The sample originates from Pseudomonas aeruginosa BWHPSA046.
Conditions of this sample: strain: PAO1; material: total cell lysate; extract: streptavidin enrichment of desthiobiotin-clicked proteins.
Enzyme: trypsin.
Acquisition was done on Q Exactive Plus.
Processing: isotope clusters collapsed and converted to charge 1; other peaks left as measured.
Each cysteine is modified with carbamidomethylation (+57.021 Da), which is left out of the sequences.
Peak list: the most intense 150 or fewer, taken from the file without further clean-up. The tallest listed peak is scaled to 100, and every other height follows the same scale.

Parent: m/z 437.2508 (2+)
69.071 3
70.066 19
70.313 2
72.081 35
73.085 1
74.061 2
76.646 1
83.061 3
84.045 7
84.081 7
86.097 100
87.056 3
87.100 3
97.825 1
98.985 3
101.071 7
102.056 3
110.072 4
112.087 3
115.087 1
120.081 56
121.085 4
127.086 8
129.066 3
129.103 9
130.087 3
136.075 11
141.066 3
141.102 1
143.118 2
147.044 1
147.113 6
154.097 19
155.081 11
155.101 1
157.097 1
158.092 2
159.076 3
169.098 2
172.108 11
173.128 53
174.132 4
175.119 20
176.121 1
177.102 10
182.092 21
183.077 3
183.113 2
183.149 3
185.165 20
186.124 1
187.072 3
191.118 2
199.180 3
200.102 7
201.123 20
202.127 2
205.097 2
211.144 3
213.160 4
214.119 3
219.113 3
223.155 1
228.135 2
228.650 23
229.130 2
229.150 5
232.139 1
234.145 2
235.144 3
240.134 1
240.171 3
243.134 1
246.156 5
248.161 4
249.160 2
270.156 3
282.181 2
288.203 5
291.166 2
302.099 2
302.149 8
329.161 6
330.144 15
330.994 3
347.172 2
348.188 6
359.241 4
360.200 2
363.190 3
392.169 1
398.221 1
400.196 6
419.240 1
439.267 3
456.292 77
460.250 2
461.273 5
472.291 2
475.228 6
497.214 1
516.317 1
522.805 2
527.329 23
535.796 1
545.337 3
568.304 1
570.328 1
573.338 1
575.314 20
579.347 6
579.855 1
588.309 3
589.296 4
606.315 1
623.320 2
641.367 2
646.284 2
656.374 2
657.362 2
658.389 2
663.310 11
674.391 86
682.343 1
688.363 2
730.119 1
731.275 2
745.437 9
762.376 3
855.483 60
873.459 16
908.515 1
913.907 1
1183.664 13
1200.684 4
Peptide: QAFAPIAR 99%
Chemical formula: C40H64N12O10
Precursor mass error: +0.2 ppm
Matched intensity: 52%
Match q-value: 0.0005
Protein match: Formyltetrahydrofolate deformylase (purU1, Q9HW87)
Location: 65-72
Fragment annotation: 70.066 -> immonium P, 84.045 -> immonium Q-17, 86.097 -> immonium L/I, 87.100 -> immonium L/I isotope, 101.071 -> a1, 112.087 -> immonium R-17, 120.081 -> immonium F, 121.085 -> immonium F isotope, 141.102 -> int(AP-28), 158.092 -> y1-17, 169.098 -> int(AP), 172.108 -> a2, 175.119 -> y1, 176.121 -> y1 isotope, 182.092 -> b2-18, 183.077 -> b2-17, 183.149 -> int(PI-28), 191.118 -> int(AF-28), 200.102 -> b2, 211.144 -> int(PI), 219.113 -> int(AF), 228.650 -> y4^2, 229.130 -> y2-17, 229.150 -> y4^2 isotope, 246.156 -> y2, 282.181 -> int(API), 329.161 -> b3-18, 330.144 -> b3-17, 347.172 -> b3, 359.241 -> y3, 400.196 -> b4-18, 439.267 -> y4-17, 456.292 -> y4, 527.329 -> y5, 674.391 -> y6, 745.437 -> y7